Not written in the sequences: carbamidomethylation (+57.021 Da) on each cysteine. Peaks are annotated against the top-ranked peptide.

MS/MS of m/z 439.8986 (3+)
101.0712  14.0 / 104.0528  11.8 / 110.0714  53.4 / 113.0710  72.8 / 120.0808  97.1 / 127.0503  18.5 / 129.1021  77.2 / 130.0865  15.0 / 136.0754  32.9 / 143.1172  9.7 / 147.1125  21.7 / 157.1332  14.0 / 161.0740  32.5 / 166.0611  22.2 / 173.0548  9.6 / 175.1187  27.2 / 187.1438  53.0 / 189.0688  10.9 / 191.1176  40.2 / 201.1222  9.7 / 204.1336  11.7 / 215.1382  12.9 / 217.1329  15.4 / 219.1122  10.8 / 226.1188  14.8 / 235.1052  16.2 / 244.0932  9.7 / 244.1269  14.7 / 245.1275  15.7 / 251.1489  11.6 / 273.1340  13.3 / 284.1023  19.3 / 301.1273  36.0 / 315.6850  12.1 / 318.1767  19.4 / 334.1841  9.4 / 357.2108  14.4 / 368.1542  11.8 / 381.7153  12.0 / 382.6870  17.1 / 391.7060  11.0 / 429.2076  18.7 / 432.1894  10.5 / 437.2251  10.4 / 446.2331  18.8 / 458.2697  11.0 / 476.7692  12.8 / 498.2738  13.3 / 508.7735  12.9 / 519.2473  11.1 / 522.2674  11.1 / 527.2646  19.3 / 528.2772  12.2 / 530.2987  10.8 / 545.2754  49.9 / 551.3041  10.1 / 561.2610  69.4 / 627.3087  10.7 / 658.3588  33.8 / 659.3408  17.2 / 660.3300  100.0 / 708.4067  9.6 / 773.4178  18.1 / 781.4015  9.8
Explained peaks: 147.1125 is y1 +K; 204.1336 is y2 +G; 318.1767 is y3 +N; 446.2331 is y4 +Q; 561.2610 is y5 +D; 660.3300 is y6 +V; 773.4178 is y7 +I; 189.0688 is b2 +GM; 432.1894 is b4 +DK; 545.2754 is b5 +L; 658.3588 is b6 +I; 129.1021 is y1-H2O; 130.0865 is y1-NH3; 429.2076 is y4-NH3; 527.2646 is b5-H2O; 161.0740 is a2; 659.3408 is prec++; 357.2108 is int DKL; 101.0712 is imm Q; 104.0528 is imm M
Best candidate: GMDKLIVDQNGK (confidence 99%)
Precursor mass error: -1.4 ppm
Bonds covered: 9 of 11
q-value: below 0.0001
Observed mass: 1316.674 Da
Stretches of unproven order: G1-M2, D3-K4

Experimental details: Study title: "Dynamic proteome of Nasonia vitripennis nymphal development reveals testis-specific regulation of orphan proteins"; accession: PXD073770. The sample analysed here came from Nasonia vitripennis. For digestion, trypsin was used. Which instrument? Q Exactive HF.